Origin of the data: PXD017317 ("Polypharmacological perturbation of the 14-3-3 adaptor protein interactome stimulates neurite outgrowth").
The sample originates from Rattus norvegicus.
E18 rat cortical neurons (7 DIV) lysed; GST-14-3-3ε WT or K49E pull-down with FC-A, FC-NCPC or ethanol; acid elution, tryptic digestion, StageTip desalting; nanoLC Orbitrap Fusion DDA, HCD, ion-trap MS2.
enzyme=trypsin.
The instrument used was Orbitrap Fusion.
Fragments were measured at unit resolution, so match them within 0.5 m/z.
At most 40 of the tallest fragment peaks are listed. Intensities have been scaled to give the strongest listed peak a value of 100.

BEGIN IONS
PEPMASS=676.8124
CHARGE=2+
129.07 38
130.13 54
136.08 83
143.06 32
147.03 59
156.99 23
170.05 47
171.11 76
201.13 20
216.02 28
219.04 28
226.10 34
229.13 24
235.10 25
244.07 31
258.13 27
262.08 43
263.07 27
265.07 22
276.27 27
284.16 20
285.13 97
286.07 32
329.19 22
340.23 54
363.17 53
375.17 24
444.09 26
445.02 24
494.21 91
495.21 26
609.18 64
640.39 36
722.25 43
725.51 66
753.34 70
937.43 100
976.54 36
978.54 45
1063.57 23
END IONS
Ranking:
1) LGNMSQIDMSEK	0.99
Modified residues: none
Formula: C54H93N15O21S2
Calculated monoisotopic mass: 1351.6112 Da
Precursor error: -0.7 ppm
Bond coverage: 9 of 11
Organism: Rattus norvegicus
Neutral mass: 1351.610 Da
Residues whose order the peaks leave open: L1-G2, S5-Q6
What each peak is: 129.07: y1-H2O, 143.06: a2, 147.03: y1, 171.11: b2, 258.13: y2-H2O, 276.27: y2, 285.13: b3, 363.17: y3, 494.21: y4, 495.21: y4 M+1, 609.18: y5, 722.25: y6, 937.43: y8